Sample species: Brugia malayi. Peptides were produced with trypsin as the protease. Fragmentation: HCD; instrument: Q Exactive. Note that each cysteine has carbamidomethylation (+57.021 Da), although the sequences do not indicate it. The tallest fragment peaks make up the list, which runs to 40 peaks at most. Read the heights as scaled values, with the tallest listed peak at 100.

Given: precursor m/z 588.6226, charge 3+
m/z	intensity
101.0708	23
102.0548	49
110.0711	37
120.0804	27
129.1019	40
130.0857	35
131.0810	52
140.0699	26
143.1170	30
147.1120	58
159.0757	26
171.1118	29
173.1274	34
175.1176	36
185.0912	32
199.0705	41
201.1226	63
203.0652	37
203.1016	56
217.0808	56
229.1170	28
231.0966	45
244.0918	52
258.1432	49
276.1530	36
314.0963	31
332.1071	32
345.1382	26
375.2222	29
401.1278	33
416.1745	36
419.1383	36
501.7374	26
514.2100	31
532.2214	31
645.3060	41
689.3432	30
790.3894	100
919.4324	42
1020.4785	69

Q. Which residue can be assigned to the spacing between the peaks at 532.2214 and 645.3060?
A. For a gap of 113.0846, the match is leucine or isoleucine (L/I), with residue mass 113.0841.

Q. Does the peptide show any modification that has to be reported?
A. No, none to report.

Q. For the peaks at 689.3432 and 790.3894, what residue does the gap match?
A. The step is 101.0462; threonine (T) has residue mass 101.0477 and matches it.

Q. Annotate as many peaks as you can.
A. 147.1120 [y1 +K]; 276.1530 [y2 +E]; 375.2222 [y3 +V]; 689.3432 [y6 +DQA]; 790.3894 [y7 +T]; 919.4324 [y8 +E]; 1020.4785 [y9 +T]; 201.1226 [b2 +LS]; 532.2214 [b5 +DTD]; 645.3060 [b6 +L]; 129.1019 [y1-H2O]; 130.0857 [y1-NH3]; 258.1432 [y2-H2O]; 501.7374 [y9-H2O²⁺]; 514.2100 [b5-H2O]; 173.1274 [a2]; 143.1170 [int. AV-CO]; 171.1118 [int. AV]; 199.0705 [int. DT-H2O]; 203.0652 [int. SD]; 203.1016 [int. TE-CO]; 217.0808 [int. DT]; 229.1170 [int. DL]; 231.0966 [int. TE]; 244.0918 [int. DQ]; 314.0963 [int. DTD-H2O]; 332.1071 [int. DTD]; 345.1382 [int. TDQ]; 416.1745 [int. TDQA]; 419.1383 [int. SDTD]; 101.0708 [Imm-Q]; 102.0548 [Imm-E]

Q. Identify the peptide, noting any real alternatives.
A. LSDTDLVTETDQAVEK
Confidence: secure

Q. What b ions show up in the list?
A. b2, b5 and b6.

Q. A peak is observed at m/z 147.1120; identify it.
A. Ion: y1. m/z: 147.1120. Corresponds to the last residue (K), charge 1+.